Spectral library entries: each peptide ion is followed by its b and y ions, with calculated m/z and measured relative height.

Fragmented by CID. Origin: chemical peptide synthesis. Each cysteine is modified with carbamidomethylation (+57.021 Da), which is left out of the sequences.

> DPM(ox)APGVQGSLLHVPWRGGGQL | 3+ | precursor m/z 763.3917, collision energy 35
260.160	1	y2
294.167	1	y6++
317.182	1	y3
360.122	5	b3
374.203	1	y4
387.206	1	y7++
431.159	14	b4
431.225	14	y5
485.267	1	y9++
528.212	1	b5
553.796	3	y10++
585.234	2	b6
587.326	2	y6
660.324	5	b13++
684.302	5	b7
709.858	12	b14++
710.396	12	y13++
758.385	1	b15++
773.405	1	y7
802.936	2	y15++
812.361	2	b8
851.424	1	b16++
852.471	2	y16++
869.382	2	b9
870.458	14	y8
880.981	4	y17++
929.475	100	b17++
929.508	100	y18++
956.414	3	b10
965.026	27	y19++
969.526	5	y9
986.497	1	b19++
1038.544	5	y20++
1069.498	2	b11
1079.036	3	b21++
1106.585	2	y10
1182.582	1	b12
1219.669	1	y11
1332.754	1	y12
1418.710	1	b14
1760.955	1	y17

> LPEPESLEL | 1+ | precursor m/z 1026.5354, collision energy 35
340.187	4	b3
374.229	1	y3
437.239	1	b4
461.261	2	y4
566.282	14	b5
590.303	1	y5
653.314	19	b6
687.356	100	y6
766.398	35	b7
816.399	4	y7
895.441	71	b8
913.451	24	y8

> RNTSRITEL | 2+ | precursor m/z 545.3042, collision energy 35
230.119	2	b4++
261.145	2	y2
271.151	5	b2
308.170	20	b5++
316.192	1	y5++
362.192	4	y3
364.712	6	b6++
372.199	7	b3
410.232	1	y7++
415.236	14	b7++
459.231	4	b4
467.254	15	y8++
475.276	2	y4
479.757	100	b8++
615.332	4	b5
631.377	3	y5
718.409	6	y6
728.416	1	b6
819.457	12	y7
829.464	2	b7
933.500	20	y8
958.506	2	b8

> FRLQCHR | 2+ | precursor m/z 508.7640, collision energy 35
175.119	44	y1
273.163	1	b4++
300.637	1	y4++
304.177	16	b2
312.178	9	y2
353.179	2	b5++
357.179	6	y5++
417.261	7	b3
421.708	16	b6++
435.230	10	y6++
472.209	19	y3
545.319	10	b4
600.267	18	y4
705.350	12	b5
713.351	54	y5
842.409	100	b6
869.452	2	y6

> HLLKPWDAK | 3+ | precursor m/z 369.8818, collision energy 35
147.113	7	y1
167.092	1	y3++
218.150	32	y2
246.668	2	b4++
251.150	28	b2
260.132	1	y4++
295.195	4	b5++
308.658	30	y5++
333.177	3	y3
364.234	35	b3
388.234	7	b6++
429.248	11	y7++
445.748	100	b7++
481.266	23	b8++
485.790	26	y8++
492.329	5	b4
519.256	6	y4
589.382	1	b5
616.309	20	y5
744.404	3	y6
775.461	1	b6
857.488	1	y7
890.488	1	b7

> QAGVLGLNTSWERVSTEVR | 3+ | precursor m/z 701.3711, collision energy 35
200.103	1	b2
202.119	1	y3++
257.124	1	b3
274.187	9	y2
296.158	1	y5++
356.193	3	b4
403.230	1	y3
423.743	1	y7++
469.277	3	b5
488.265	2	y8++
504.278	1	y4
526.298	2	b6
581.304	4	y9++
591.310	3	y5
624.820	5	y10++
639.382	4	b7
675.344	8	y11++
690.378	19	y6
732.365	26	y12++
753.425	1	b8
756.402	3	b14++
788.908	16	y13++
799.918	3	b15++
817.418	100	y14++
846.479	1	y7
850.442	2	b16++
854.473	2	b9
873.960	84	y15++
914.963	2	b17++
923.495	7	y16++
941.505	1	b10
964.497	2	b18++
975.522	2	y8
1127.584	1	b11
1256.627	1	b12

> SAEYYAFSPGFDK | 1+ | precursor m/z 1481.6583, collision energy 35
451.182	1	b4
466.230	5	y4
563.282	100	y5
614.246	5	b5
650.314	59	y6
685.283	5	b6
797.383	31	y7
832.351	6	b7
868.420	33	y8
919.383	11	b8
1016.436	1	b9
1031.483	25	y9
1073.457	2	b10
1194.547	38	y10
1220.526	7	b11
1323.589	12	y11
1335.553	4	b12
1394.626	1	y12

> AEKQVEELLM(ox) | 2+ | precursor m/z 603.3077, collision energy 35
201.087	2	b2
279.137	45	y2
329.182	4	b3
392.221	38	y3
407.701	1	b7++
457.241	9	b4
464.243	7	b8++
503.268	16	y8++
521.264	55	y4
556.309	45	b5
567.789	1	y9++
650.307	37	y5
685.352	46	b6
749.375	10	y6
814.394	45	b7
877.434	15	y7
927.478	56	b8
1005.529	10	y8
1040.562	100	b9

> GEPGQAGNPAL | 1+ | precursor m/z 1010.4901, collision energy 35
300.192	1	y3
341.146	1	b4
414.235	1	y4
469.204	1	b5
471.256	1	y5
540.241	3	b6
542.293	2	y6
597.263	2	b7
670.352	1	y7
711.306	23	b8
727.373	1	y8
808.358	2	b9
824.426	100	y9
879.396	14	b10
953.469	1	y10

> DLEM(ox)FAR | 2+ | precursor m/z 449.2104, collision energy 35
175.119	13	y1
229.118	36	b2
246.156	12	y2
270.634	1	y4++
335.155	19	y5++
358.161	10	b3
391.697	6	y6++
393.224	45	y3
505.196	10	b4
540.260	39	y4
652.265	7	b5
669.302	100	y5
723.302	12	b6
782.387	1	y6

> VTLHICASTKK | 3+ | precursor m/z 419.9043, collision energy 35
138.108	1	y2++
147.113	2	y1
201.123	10	b2
232.147	1	y4++
267.666	1	y5++
275.208	1	y2
282.679	1	b5++
314.207	1	b3
347.681	3	y6++
362.694	2	b6++
376.255	2	y3
398.213	3	b7++
404.223	7	y7++
451.266	2	b4
463.287	3	y4
472.753	11	y8++
492.253	1	b9++
529.295	69	y9++
534.325	4	y5
556.300	1	b10++
564.350	1	b5
579.819	100	y10++
694.355	2	y6
724.381	1	b6
795.418	1	b7
807.439	2	y7
882.450	1	b8
944.498	1	y8
983.498	1	b9

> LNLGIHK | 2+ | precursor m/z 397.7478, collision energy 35
147.113	9	y1
227.642	1	y4++
228.134	64	b2
284.172	14	y2
284.184	14	y5++
341.206	35	y6++
341.218	35	b3
454.277	61	y4
511.324	3	b5
567.361	100	y5
648.383	20	b6
681.404	23	y6

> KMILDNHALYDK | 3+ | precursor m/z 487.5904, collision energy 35
147.113	3	y1
187.117	1	b3++
213.105	1	y3++
260.143	2	b2
262.140	3	y2
301.173	1	b5++
305.166	1	y5++
358.194	1	b6++
373.695	6	y6++
425.203	6	y3
426.723	12	b7++
430.717	53	y7++
462.242	9	b8++
486.311	1	b4
488.230	1	y8++
518.784	7	b9++
538.287	15	y4
544.772	12	y9++
600.316	4	b10++
601.314	64	y10++
601.338	64	b5
609.324	22	y5
657.829	30	b11++
666.834	100	y11++
715.381	3	b6
746.383	2	y6
852.440	1	b7
860.426	1	y7
923.477	1	b8
975.453	4	y8
1036.561	1	b9
1088.537	3	y9
1201.621	1	y10

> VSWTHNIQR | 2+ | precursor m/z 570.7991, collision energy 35
175.119	11	y1
187.108	9	b2
303.178	15	y2
334.185	25	y5++
363.172	5	b6++
373.187	11	b3
384.709	12	y6++
416.262	11	y3
419.714	3	b7++
474.235	6	b4
477.749	100	y7++
483.743	3	b8++
521.265	83	y8++
530.305	52	y4
611.294	8	b5
667.363	69	y5
725.337	9	b6
768.411	44	y6
838.421	11	b7
954.490	18	y7
966.479	12	b8
1041.522	3	y8